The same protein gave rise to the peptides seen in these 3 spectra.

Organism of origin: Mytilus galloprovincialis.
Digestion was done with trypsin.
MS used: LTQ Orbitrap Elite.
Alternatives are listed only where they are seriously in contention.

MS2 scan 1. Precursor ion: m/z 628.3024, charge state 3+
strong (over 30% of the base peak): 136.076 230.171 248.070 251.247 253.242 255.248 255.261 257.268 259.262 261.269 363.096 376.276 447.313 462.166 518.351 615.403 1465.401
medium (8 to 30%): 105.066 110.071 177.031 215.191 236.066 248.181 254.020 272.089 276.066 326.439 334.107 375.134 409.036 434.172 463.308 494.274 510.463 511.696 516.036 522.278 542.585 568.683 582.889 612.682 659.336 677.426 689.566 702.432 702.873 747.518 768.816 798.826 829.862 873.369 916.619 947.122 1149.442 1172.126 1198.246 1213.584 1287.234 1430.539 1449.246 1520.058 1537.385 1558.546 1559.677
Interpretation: SC[Carbamidomethyl]DVILAM[Oxidation]DC[Carbamidomethyl]SPAAK[TMT6plex], almost certain
Assigned peaks: 615.403 y4; 230.171 tag ion; 447.313 y2; 518.351 y3; 363.096 b3; 376.276 y1; 248.070 b2; 462.166 b4; 334.107 internal AM[Oxidation]D; 702.432 y5; 434.172 a4; 375.134 internal C[Carbamidomethyl]DV

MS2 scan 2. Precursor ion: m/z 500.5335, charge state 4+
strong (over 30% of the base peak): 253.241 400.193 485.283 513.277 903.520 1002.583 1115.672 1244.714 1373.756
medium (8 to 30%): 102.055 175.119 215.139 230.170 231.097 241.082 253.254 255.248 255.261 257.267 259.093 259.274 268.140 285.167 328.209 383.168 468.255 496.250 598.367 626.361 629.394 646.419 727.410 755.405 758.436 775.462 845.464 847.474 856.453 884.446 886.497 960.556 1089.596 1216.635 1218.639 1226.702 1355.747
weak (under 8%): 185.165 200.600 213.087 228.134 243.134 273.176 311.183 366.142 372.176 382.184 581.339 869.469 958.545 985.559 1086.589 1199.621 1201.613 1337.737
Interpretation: QRDLIEELVQENK[TMT6plex]R, almost certain
Assigned peaks: 513.277 b4; 400.193 b3; 1002.583 y6; 485.283 a4; 903.520 y5; 1244.714 y8; 1115.672 y7; 1373.756 y9; 598.367 a5; 626.361 b5; 102.055 immonium E; 230.170 tag ion; 755.405 b6; 886.497 y5-NH3; 383.168 b3-NH3; 259.093 internal EE; 175.119 y1; 884.446 b7; 775.462 y4; 1355.747 y9-H2O; 268.140 b2-NH3; 215.139 internal IE-CO; 496.250 b4-NH3; 856.453 a7; 758.436 y4-NH3; 646.419 y3; 231.097 internal EE-CO; 629.394 y3-NH3; 727.410 a6; 241.082 internal EE-H2O; 1226.702 y8-H2O; 285.167 b2; 243.134 internal IE; 382.184 b3-H2O; 228.134 internal VQ; 372.176 internal IEE; 200.600 b3 2+; 985.559 y6-NH3

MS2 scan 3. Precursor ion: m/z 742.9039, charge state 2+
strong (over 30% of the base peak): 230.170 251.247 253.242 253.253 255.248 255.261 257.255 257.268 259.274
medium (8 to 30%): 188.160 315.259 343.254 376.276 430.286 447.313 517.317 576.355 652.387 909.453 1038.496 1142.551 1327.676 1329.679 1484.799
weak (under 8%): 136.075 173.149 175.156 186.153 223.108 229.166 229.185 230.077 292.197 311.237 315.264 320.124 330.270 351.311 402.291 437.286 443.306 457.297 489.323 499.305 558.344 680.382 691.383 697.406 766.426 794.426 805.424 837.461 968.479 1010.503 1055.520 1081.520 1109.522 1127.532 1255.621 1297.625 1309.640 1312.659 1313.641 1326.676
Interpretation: [TMT6plex]-LSSYNDEAK[TMT6plex], almost certain
Assigned peaks: 230.170 tag ion; 909.453 b6; 315.259 a1; 343.254 b1; 376.276 y1; 430.286 b2; 517.317 b3; 576.355 y3; 447.313 y2; 1142.551 y8; 1484.799 precursor; 1038.496 b7; 652.387 a4; 805.424 y5; 489.323 a3; 691.383 y4; 680.382 b4; 794.426 b5; 136.075 immonium Y; 402.291 a2; 1010.503 a7; 499.305 b3-H2O; 558.344 y3-H2O; 1055.520 y7; 1109.522 b8; 766.426 a5

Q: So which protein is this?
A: Vitellogenin (MGAL_10B083961, A0A8B6F3S5).